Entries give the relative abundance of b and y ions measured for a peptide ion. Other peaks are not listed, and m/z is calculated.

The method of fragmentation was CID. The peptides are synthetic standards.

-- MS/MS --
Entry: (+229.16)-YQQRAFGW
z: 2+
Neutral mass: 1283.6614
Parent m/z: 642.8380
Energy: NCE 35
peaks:
> 205.097 15 (y_1+)
> 262.119 25 (y_2+)
> 382.696 5 (y_6++)
> 393.234 33 (b_1+)
> 403.230 49 (b_4++)
> 409.187 11 (y_3+)
> 438.748 31 (b_5++)
> 480.224 4 (y_4+)
> 512.282 48 (b_6++)
> 521.292 46 (b_2+)
> 540.793 100 (b_7++)
> 636.325 17 (y_5+)
> 649.351 14 (b_3+)
> 764.384 19 (y_6+)
> 805.452 7 (b_4+)
> 876.489 13 (b_5+)
> 892.442 35 (y_7+)
> 1023.557 5 (b_6+)
> 1080.579 4 (b_7+)

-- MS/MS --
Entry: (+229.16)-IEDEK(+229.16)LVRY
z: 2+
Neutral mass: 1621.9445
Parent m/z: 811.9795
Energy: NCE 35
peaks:
> 338.182 3 (y_2+)
> 343.254 10 (b_1+)
> 437.251 9 (y_3+)
> 454.300 5 (y_5++)
> 472.297 18 (b_2+)
> 518.821 41 (y_6++)
> 537.316 4 (b_5++)
> 550.335 6 (y_4+)
> 576.335 13 (y_7++)
> 587.324 100 (b_3+)
> 593.858 12 (b_6++)
> 640.856 3 (y_8++)
> 643.392 16 (b_7++)
> 716.366 23 (b_4+)
> 721.443 60 (b_8++)
> 907.593 31 (y_5+)
> 1036.635 94 (y_6+)
> 1073.624 4 (b_5+)
> 1151.662 19 (y_7+)
> 1186.708 6 (b_6+)
> 1280.705 15 (y_8+)
> 1285.777 8 (b_7+)

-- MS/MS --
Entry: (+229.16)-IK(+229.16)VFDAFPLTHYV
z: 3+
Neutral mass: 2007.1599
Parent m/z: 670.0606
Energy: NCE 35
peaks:
> 281.150 5 (y_2+)
> 343.254 10 (b_1+)
> 350.760 2 (b_2++)
> 400.294 5 (b_3++)
> 418.208 7 (y_3+)
> 473.828 6 (b_4++)
> 519.256 5 (y_4+)
> 531.342 43 (b_5++)
> 531.766 26 (y_9++)
> 566.860 16 (b_6++)
> 605.301 2 (y_10++)
> 640.394 100 (b_7++)
> 654.835 5 (y_11++)
> 688.921 18 (b_8++)
> 729.393 7 (y_6+)
> 745.463 67 (b_9++)
> 795.987 98 (b_10++)
> 833.464 3 (y_12++)
> 864.516 16 (b_11++)
> 947.499 7 (y_8+)
> 1061.676 1 (b_5+)
> 1062.526 2 (y_9+)
> 1132.713 1 (b_6+)
> 1279.781 9 (b_7+)

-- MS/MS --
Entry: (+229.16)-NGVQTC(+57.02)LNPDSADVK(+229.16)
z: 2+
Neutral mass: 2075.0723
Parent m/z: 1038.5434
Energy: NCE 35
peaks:
> 344.213 6 (b_1+)
> 376.276 20 (y_1+)
> 401.235 8 (b_2+)
> 475.344 81 (y_2+)
> 500.303 19 (b_3+)
> 590.371 14 (y_3+)
> 628.362 23 (b_4+)
> 661.408 6 (y_4+)
> 729.409 16 (b_5+)
> 748.440 88 (y_5+)
> 863.467 7 (y_6+)
> 866.940 2 (y_14++)
> 889.440 23 (b_6+)
> 960.520 95 (y_7+)
> 1002.524 30 (b_7+)
> 1074.563 26 (y_8+)
> 1116.567 100 (b_8+)
> 1187.647 13 (y_9+)
> 1213.620 4 (b_9+)
> 1328.647 69 (b_10+)
> 1347.678 15 (y_10+)
> 1415.679 6 (b_11+)
> 1448.725 19 (y_11+)
> 1486.716 6 (b_12+)
> 1576.784 10 (y_12+)
> 1601.743 56 (b_13+)
> 1675.852 2 (y_13+)
> 1700.811 14 (b_14+)
> 1732.874 4 (y_14+)

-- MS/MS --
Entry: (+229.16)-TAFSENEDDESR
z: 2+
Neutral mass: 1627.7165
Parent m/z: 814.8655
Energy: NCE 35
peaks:
> 262.151 41 (y_2+)
> 331.218 21 (b_1+)
> 375.649 4 (y_6++)
> 391.194 48 (y_3+)
> 402.255 18 (b_2+)
> 432.670 3 (y_7++)
> 497.191 2 (y_8++)
> 506.221 56 (y_4+)
> 549.323 42 (b_3+)
> 614.242 2 (y_10++)
> 621.247 26 (y_5+)
> 636.355 22 (b_4+)
> 649.760 8 (y_11++)
> 750.290 33 (y_6+)
> 765.398 50 (b_5+)
> 864.333 33 (y_7+)
> 879.441 18 (b_6+)
> 993.376 32 (y_8+)
> 1008.484 19 (b_7+)
> 1080.408 32 (y_9+)
> 1123.510 76 (b_8+)
> 1227.476 23 (y_10+)
> 1238.537 100 (b_9+)
> 1298.513 25 (y_11+)
> 1367.580 56 (b_10+)
> 1454.612 19 (b_11+)

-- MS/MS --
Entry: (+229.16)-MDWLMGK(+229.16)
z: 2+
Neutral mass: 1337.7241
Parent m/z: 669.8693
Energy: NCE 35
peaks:
> 361.211 9 (b_1+)
> 376.276 5 (y_1+)
> 432.254 2 (y_5++)
> 433.297 25 (y_2+)
> 476.238 100 (b_2+)
> 564.338 38 (y_3+)
> 662.317 14 (b_3+)
> 677.422 14 (y_4+)
> 775.401 27 (b_4+)
> 863.501 84 (y_5+)
> 906.442 15 (b_5+)
> 963.463 5 (b_6+)
> 978.528 18 (y_6+)

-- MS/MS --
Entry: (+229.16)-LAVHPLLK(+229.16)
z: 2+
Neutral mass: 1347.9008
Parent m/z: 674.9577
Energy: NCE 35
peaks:
> 343.254 15 (b_1+)
> 376.276 21 (y_1+)
> 414.291 34 (b_2+)
> 418.781 3 (y_5++)
> 487.323 1 (b_7++)
> 489.360 13 (y_2+)
> 503.834 4 (y_7++)
> 513.360 52 (b_3+)
> 602.444 11 (y_3+)
> 650.419 56 (b_4+)
> 699.497 100 (y_4+)
> 747.471 2 (b_5+)
> 836.556 30 (y_5+)
> 860.556 7 (b_6+)
> 935.624 12 (y_6+)
> 973.640 8 (b_7+)
> 1006.661 13 (y_7+)

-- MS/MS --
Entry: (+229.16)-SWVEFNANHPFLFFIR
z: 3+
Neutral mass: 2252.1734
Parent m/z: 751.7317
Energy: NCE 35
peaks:
> 288.203 3 (y_2+)
> 435.271 4 (y_3+)
> 470.276 7 (y_7++)
> 503.282 3 (b_2+)
> 538.806 6 (y_8++)
> 582.340 7 (y_4+)
> 595.827 5 (y_9++)
> 602.350 8 (b_3+)
> 631.346 4 (y_10++)
> 657.825 24 (b_9++)
> 688.367 11 (y_11++)
> 695.424 15 (y_5+)
> 706.351 5 (b_10++)
> 731.393 32 (b_4+)
> 761.901 6 (y_12++)
> 779.886 1 (b_11++)
> 826.423 2 (y_13++)
> 836.428 5 (b_12++)
> 842.492 8 (y_6+)
> 875.957 1 (y_14++)
> 878.461 7 (b_5+)
> 909.962 7 (b_13++)
> 939.545 100 (y_7+)
> 968.996 6 (y_15++)
> 983.496 10 (b_14++)
> 992.504 7 (b_6+)
> 1040.038 6 (b_15++)
> 1063.541 9 (b_7+)
> 1076.604 7 (y_8+)
> 1177.584 25 (b_8+)
> 1190.647 5 (y_9+)
> 1261.684 4 (y_10+)
> 1314.643 4 (b_9+)

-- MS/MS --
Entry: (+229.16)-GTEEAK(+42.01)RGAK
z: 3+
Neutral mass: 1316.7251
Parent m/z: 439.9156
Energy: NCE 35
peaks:
> 147.113 5 (y_1+)
> 218.150 1 (y_2+)
> 275.171 3 (y_3+)
> 287.192 1 (b_1+)
> 301.193 3 (y_5++)
> 336.711 45 (y_6++)
> 388.239 8 (b_2+)
> 401.233 27 (y_7++)
> 431.272 15 (y_4+)
> 465.754 1 (y_8++)
> 516.278 3 (y_9++)
> 517.282 28 (b_3+)
> 522.288 11 (b_7++)
> 550.799 22 (b_8++)
> 586.317 100 (b_9++)
> 601.378 7 (y_5+)
> 646.325 23 (b_4+)
> 672.415 6 (y_6+)
> 717.362 2 (b_5+)
> 801.458 1 (y_7+)

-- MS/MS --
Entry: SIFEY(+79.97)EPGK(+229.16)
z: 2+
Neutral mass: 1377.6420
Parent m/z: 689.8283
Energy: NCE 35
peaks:
> 330.200 1 (y_4++)
> 348.192 3 (b_3+)
> 376.276 32 (y_1+)
> 433.297 4 (y_2+)
> 477.234 5 (b_4+)
> 516.236 5 (y_6++)
> 530.350 94 (y_3+)
> 589.770 100 (y_7++)
> 646.312 3 (y_8++)
> 659.393 30 (y_4+)
> 720.264 12 (b_5+)
> 849.307 44 (b_6+)
> 902.422 24 (y_5+)
> 946.359 2 (b_7+)
> 1003.381 10 (b_8+)
> 1031.465 8 (y_6+)
> 1178.533 3 (y_7+)